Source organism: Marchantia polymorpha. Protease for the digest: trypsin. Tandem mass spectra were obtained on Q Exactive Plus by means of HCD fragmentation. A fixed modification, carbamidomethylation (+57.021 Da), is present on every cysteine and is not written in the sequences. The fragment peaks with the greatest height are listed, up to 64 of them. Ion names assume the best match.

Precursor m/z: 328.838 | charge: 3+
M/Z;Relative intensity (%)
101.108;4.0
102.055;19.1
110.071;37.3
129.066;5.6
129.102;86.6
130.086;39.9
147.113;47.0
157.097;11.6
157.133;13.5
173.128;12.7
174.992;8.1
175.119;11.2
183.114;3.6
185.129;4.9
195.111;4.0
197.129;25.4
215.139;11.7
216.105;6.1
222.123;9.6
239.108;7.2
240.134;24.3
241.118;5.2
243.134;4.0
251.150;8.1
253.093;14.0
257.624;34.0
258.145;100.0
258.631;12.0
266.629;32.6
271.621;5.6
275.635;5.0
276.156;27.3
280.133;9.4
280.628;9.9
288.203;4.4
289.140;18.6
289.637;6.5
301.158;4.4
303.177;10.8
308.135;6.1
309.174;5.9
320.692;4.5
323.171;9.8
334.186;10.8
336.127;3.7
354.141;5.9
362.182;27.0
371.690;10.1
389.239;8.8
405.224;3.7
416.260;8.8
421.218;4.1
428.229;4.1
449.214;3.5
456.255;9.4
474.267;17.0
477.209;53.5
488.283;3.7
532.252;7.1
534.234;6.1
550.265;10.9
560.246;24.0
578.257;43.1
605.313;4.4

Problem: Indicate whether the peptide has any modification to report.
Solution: Modifications to report: none.

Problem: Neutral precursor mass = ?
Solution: 983.492 Da [(m/z − 1.00728) × 3].

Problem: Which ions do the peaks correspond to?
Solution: 147.113 (y1); 276.156 (y2); 389.239 (y3); 605.313 (y5); 371.690 (y6^2+); 428.229 (y7^2+); 243.134 (b2); 129.102 (y1-H2O); 130.086 (y1-NH3); 258.145 (y2-H2O); 362.182 (b3-H2O); 477.209 (b4-H2O); 239.108 (b4-H2O^2+); 578.257 (b5-H2O); 102.055 (a1); 215.139 (a2); 251.150 (int(LH)); 253.093 (int(HD)); 336.127 (int(HDT-H2O)); 354.141 (int(HDT)); 101.108 (Imm-K); 110.071 (Imm-H)

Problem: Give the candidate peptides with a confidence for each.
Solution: ELHDTLEK [0.99]